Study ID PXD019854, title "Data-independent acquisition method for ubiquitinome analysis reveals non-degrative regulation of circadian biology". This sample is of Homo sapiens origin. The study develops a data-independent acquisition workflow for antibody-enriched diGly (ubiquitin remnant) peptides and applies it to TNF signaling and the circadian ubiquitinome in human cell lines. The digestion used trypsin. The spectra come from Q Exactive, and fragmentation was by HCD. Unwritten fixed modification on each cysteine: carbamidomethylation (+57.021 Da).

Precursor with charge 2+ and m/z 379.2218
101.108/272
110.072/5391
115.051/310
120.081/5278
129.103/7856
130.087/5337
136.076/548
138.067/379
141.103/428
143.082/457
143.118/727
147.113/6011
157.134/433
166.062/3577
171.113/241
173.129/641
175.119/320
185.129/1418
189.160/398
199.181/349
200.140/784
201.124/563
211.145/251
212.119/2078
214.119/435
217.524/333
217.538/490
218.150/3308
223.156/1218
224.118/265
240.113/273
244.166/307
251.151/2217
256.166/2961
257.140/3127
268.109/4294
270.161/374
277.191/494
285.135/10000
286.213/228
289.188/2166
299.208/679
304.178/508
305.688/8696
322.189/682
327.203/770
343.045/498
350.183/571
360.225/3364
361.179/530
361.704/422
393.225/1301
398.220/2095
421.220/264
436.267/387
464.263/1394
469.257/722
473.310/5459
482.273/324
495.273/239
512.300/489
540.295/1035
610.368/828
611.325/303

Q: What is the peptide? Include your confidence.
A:
1. FHLAAAK (firm, 99%)

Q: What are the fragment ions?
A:
b2	285.135
y6++	305.688
y1-H2O	129.103
y1	147.113
y5	473.310
Imm-H	110.072
y1-NH3	130.087
Imm-F	120.081
y4	360.225
y2	218.150
a2	257.140
int. LAA	256.166
int. HL	251.151
y3	289.188
b3	398.220
int. LA	185.129
int. HLAA	393.225
int. HL-CO	223.156
b5	540.295
y6	610.368
y2-H2O	200.140
int. LAAA	327.203
b4	469.257
int. HLA	322.189
y2-NH3	201.124
a5	512.300
int. AA	143.082
int. AAA	214.119
int. LA-CO	157.134
Imm-K	101.108

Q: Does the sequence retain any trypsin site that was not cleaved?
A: None.

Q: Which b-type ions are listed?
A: b2, b3, b4 and b5.

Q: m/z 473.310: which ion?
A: For m/z 473.310, the assignment is y5: the last 5 residues (LAAAK), charge 1+.

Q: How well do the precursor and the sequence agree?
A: The error is +1.0 ppm, given a calculated m/z of 379.2214.